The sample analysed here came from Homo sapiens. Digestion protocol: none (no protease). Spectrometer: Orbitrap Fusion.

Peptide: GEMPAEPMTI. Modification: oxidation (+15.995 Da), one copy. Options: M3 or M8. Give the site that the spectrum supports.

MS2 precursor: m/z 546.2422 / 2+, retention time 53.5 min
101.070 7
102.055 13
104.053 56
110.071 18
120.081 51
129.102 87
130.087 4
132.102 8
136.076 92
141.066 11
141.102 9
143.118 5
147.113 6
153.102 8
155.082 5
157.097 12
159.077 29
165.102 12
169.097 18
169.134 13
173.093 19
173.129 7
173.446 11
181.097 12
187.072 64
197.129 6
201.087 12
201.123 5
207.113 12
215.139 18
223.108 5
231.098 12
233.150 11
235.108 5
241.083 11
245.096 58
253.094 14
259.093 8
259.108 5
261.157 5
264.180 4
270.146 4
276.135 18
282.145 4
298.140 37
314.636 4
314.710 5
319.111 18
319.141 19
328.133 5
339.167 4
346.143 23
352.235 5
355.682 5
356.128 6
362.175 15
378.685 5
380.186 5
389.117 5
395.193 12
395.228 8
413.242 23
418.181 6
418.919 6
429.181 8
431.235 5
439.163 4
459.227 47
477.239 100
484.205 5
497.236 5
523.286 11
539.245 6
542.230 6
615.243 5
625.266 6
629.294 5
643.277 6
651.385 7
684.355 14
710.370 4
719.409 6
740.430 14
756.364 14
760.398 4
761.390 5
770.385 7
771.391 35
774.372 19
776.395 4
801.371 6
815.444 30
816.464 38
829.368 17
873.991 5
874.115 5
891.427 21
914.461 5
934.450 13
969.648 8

Take y4 at 477.239, b6 at 615.243 and y7 at 774.372: this evidence fits M8 and not M3. Site: M8. Peptide: GEMPAEPM[+15.9949]TI.

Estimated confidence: 0.99
Annotation: 102.055 is imm. E, 104.053 is imm. M, 132.102 is y1, 159.077 is a2, 187.072 is b2, 215.139 is y2-18, 233.150 is y2, 298.140 is int. PAE, 328.133 is int. PM[+15.9949]T-18, 346.143 is int. PM[+15.9949]T, 362.175 is y3-18, 380.186 is y3, 395.193 is int. PAEP, 413.242 is y4-64, 429.181 is int. EMPA, 459.227 is y4-18, 477.239 is y4, 542.230 is int. PAEPM[+15.9949], 615.243 is b6, 643.277 is int. PAEPM[+15.9949]T, 710.370 is y7-64, 756.364 is y7-18, 774.372 is y7